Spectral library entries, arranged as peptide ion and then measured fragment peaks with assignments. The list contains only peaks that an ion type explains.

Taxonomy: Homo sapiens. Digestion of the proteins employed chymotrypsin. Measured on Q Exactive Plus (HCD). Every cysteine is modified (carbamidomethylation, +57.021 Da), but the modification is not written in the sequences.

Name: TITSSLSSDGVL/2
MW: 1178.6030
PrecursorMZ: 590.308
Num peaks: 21
132.102 87 y1
187.144 100 a2
197.128 16 b2-H2O
215.138 37 b2
231.170 7 y2
260.085 10 internal SDG
272.123 4 internal DGV
290.098 5 internal SSD
298.175 4 b3-H2O
316.186 8 b3
347.120 6 internal SSDG
359.155 6 internal SDGV
385.208 5 b4-H2O
389.202 5 internal ITSS
472.239 13 b5-H2O
490.246 5 b5
585.326 14 b6-H2O
603.330 6 b6
672.354 6 b7-H2O
931.438 14 b10-H2O
949.439 8 b10
Reliability: 99%

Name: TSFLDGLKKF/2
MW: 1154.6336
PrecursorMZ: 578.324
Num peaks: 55
120.081 100 immonium F
161.092 35 a2
166.086 14 y1
171.076 5 b2-H2O
189.087 30 b2
201.124 1 internal LD-CO
207.113 10 internal SF-CO
229.118 1 internal LD
233.165 18 internal FL-CO
235.107 7 internal SF
242.186 3 internal LK
257.197 11 internal KK
261.160 6 internal FL
277.155 2 y2-NH3
286.140 9 internal LDG
294.181 19 y2
299.208 2 internal GLK
318.145 39 b3-H2O
336.155 15 b3
348.193 1 internal SFL
354.208 1 y6++
376.187 5 internal FLD
399.223 4 internal LDGL
401.744 1 y7-H2O++
410.751 5 y7++
414.234 2 internal DGLK
421.244 2 a4
422.277 12 y3
427.302 6 internal GLKK
431.232 1 b4-H2O
433.210 4 internal FLDG
449.239 2 b4
475.280 1 y8-H2O++
475.775 1 y8-NH3++
484.284 18 y8++
495.785 2 b9++
518.794 1 y9-H2O++
527.801 10 y9++
535.359 2 y4
564.267 2 b5
569.321 2 parent-H2O++
569.820 2 parent-H2O++ isotope
592.382 19 y5
603.277 2 b6-H2O
689.404 2 y6-H2O
690.386 2 y6-NH3
706.376 2 a7
707.408 34 y6
716.360 2 b7-H2O
734.371 1 b7
802.482 10 y7-H2O
820.492 31 y7
949.548 1 y8-H2O
967.561 21 y8
1054.590 6 y9
Reliability: 99%

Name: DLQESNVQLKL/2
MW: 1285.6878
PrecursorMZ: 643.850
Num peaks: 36
101.071 29 immonium Q
132.102 4 y1
201.123 100 a2
202.082 4 internal SN
228.134 5 internal VQ
229.118 28 b2
230.112 4 internal QE-CO
240.097 4 internal QE-H2O
242.150 6 internal LQ
242.186 12 y2-H2O
243.170 5 y2-NH3
258.108 12 internal QE
260.196 37 y2
301.150 4 internal SNV
329.181 2 a3
339.167 3 b3-H2O
341.217 2 internal VQL
342.176 2 internal NVQ
357.177 21 b3
370.242 3 internal QLK
373.280 12 y3
429.208 6 internal SNVQ
430.194 4 internal ESNV
483.327 7 y4-H2O
484.314 6 y4-NH3
486.218 5 b4
501.338 14 y4
520.790 23 y9-H2O++
600.408 5 y5
669.284 6 b6-H2O
714.450 7 y6
786.365 8 b7
801.483 24 y7
912.515 6 y8-H2O
930.524 34 y8
1041.555 12 y9-NH3
Reliability: 99%

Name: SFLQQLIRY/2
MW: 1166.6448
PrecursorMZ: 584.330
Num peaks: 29
101.072 9 immonium Q
120.081 77 immonium F
136.076 8 immonium Y
182.081 4 y1
199.180 2 internal LI-CO
207.113 100 a2
214.155 3 internal LQ-CO
227.175 4 internal LI
233.166 15 internal FL-CO
235.108 58 b2
242.150 17 internal LQ
257.125 4 internal QQ
261.161 7 internal FL
320.200 2 a3
321.155 3 y2-NH3
330.180 2 b3-H2O
338.182 28 y2
348.192 7 b3
370.211 5 internal LQQ
451.265 16 y3
564.352 23 y4
604.311 2 b5
675.382 7 y5-NH3
692.410 52 y5
717.390 3 b6
803.446 12 y6-NH3
820.467 46 y6
916.519 3 y7-NH3
933.551 44 y7
Reliability: 99%